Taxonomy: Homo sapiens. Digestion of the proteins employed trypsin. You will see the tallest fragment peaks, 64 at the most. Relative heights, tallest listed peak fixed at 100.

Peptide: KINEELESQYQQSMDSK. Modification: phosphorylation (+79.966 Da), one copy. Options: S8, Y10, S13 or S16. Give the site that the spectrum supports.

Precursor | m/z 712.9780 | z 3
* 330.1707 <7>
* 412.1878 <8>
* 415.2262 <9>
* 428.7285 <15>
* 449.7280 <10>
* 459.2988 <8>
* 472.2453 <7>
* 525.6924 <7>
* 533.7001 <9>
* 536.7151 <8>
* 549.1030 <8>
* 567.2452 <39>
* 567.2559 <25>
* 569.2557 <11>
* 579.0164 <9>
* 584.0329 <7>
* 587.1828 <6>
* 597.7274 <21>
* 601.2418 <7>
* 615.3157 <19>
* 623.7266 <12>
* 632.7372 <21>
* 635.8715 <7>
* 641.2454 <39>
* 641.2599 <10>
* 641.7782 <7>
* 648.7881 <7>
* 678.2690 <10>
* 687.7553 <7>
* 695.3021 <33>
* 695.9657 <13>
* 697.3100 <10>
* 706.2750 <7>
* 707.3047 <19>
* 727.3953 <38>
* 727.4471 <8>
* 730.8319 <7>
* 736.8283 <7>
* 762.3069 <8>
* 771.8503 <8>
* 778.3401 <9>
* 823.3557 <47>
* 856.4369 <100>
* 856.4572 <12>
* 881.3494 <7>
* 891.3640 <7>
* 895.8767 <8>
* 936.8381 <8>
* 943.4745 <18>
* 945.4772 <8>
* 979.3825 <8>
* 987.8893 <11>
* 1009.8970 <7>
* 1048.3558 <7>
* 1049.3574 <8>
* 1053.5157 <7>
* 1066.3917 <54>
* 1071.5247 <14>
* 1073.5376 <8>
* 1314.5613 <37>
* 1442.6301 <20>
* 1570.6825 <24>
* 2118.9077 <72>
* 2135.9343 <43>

The modification must be on Y10, not on S8, to fit y9++ at 597.7274, b8 at 943.4745 and y8 at 1066.3917. On the basis of y5 at 567.2452, y7 at 823.3557 and b10 at 1314.5613, the site that fits is Y10, not S13. There is a fit between y5 at 567.2452, y7 at 823.3557 and b10 at 1314.5613 and Y10, and none between y5 at 567.2452, y7 at 823.3557 and b10 at 1314.5613 and S16. Y10 is the site: KINEELESQY(ph)QQSMDSK.

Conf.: 0.99
Fragment annotation: y7++ 412.1878; b7++ 428.7285; b8++ 472.2453; y8++ 533.7001; y5 567.2452; int. SQY(ph)Q 587.1828; y9++ 597.7274; y10-NH3++ 632.7372; y10++ 641.2454; b10-H2O++ 648.7881; y6-NH3 678.2690; y6 695.3021; prec-NH3+++ 707.3047; b6 727.3953; y12++ 762.3069; y7 823.3557; b7 856.4369; y14++ 891.3640; b8 943.4745; y8-NH3 1049.3574; b9-H2O 1053.5157; y8 1066.3917; b9 1071.5247; b10 1314.5613; b11 1442.6301; b12 1570.6825